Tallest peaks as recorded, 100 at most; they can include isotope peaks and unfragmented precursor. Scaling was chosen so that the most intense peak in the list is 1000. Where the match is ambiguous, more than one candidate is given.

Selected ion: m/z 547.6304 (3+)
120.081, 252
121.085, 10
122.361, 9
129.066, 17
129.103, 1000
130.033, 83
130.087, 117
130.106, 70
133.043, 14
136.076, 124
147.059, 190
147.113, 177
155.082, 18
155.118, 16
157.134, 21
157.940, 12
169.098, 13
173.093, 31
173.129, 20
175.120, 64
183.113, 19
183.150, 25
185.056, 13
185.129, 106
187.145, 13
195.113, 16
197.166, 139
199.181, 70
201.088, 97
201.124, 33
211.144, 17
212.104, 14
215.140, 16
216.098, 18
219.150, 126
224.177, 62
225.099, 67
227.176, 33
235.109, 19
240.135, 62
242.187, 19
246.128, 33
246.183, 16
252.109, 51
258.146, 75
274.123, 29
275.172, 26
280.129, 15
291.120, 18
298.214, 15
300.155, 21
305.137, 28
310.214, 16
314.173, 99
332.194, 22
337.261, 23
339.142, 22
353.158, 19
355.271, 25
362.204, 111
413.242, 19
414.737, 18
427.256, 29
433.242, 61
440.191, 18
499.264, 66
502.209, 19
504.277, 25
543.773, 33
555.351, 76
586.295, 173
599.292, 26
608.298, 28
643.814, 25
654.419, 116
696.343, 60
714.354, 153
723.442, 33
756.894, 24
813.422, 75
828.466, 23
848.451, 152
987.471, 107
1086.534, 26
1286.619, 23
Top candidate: KLIAEVC[Propionamide]VQSHSQK
Certainty: very likely, 90%
Alternative assignments: -
Chemical formula: C70H121N21O22S
Precursor error: -1.3 ppm
From protein: 40S ribosomal protein S25 (PF3D7_1421200, Q8ILN8)
Annotated peaks:
y1-H2O: 129.103
y1-NH3: 130.087
y1-H2O isotope: 130.106
y1: 147.113
y3-NH3++: 173.093
b2-H2O: 224.177
b2: 242.187
y2-NH3: 258.146
y2: 275.172
LIA internal: 298.214
AEV internal: 300.155
IAE internal: 314.173
b3-H2O: 337.261
QSH internal: 353.158
b3: 355.271
y3: 362.204
IAEV internal: 413.242
b7++: 414.737
LIAE internal: 427.256
QSHS internal: 440.191
y4: 499.264
y9++: 543.773
b5: 555.351
y5: 586.295
y10-H2O++: 599.292
y10++: 608.298
y11++: 643.814
b6: 654.419
y6-H2O: 696.343
y6: 714.354
y13++: 756.894
y7: 813.422
b7: 828.466
y8: 987.471
y9: 1086.534
y11: 1286.619

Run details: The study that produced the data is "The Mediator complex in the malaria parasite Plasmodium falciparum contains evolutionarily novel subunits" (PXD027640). Derived from Plasmodium falciparum 3D7. The study asks whether Plasmodium falciparum has a Mediator complex. It identifies interaction partners of the conserved Mediator subunit PfMed31 by co-immunoprecipitation of HA-tagged PfMed31 from parasites, followed by mass spectrometry. Only one pull-down run is deposited. Recorded for this sample: strain: 3D7; genotype: PfMed31 HA-tagged; treatment: bait: PfMed31-HA. For digestion, trypsin was used. What were the spectra measured on? Q Exactive.